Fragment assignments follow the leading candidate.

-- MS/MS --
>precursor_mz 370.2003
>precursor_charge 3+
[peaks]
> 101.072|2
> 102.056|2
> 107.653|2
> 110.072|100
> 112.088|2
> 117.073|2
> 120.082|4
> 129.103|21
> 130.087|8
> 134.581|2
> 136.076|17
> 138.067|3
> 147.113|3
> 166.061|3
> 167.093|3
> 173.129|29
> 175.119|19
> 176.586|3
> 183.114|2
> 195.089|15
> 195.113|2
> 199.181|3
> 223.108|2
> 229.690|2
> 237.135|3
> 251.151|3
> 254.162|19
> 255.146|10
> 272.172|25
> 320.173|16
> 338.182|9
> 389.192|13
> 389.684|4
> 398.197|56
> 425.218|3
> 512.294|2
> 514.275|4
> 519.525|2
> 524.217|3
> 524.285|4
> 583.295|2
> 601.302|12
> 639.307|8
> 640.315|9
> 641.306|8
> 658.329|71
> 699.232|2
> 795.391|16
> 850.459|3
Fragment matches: 175.119 y(1), 272.172 y(2), 514.275 y(4), 601.302 y(5), 658.329 y(6), 795.391 y(7), 398.197 y(7)²⁺, 254.162 y(2)-H2O, 255.146 y(2)-NH3, 583.295 y(5)-H2O, 640.315 y(6)-H2O, 641.306 y(6)-NH3, 389.192 y(7)-H2O²⁺, 389.684 y(7)-NH3²⁺, 183.114 b(2)-H2O, 173.129 a(2), 167.093 HG-CO internal, 195.089 HG internal, 251.151 IH internal, 320.173 SIH-H2O internal, 338.182 SIH internal, 101.072 immonium Q, 110.072 immonium H, 112.088 immonium R-NH3
Rank 1: ISIHGSQNPR, confident
Elemental formula: C46H77N17O15 | Monoisotopic mass: 1107.5785 Da | Explained intensity: 80% | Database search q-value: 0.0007 | Organism: Neurospora crassa | Neutral mass: 1107.579 Da

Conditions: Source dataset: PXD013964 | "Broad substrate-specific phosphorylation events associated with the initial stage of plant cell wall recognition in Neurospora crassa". The sample derives from Neurospora crassa. Mycelia lysed, reduced, alkylated, trypsin digested, C18 desalted; 200 µg peptides enriched for phosphopeptides by Fe3+-NTA IMAC; label-free LC-MS/MS on Q Exactive (HF) for global and phospho-proteome. Recorded for this sample: strain: FGSC 2489; genotype: wild type; medium: Vogel's salts, pre-grown on 2% sucrose; treatment: D-xylose; dose: 2 mM; time: 2 minute. Peptides were produced with trypsin as the protease.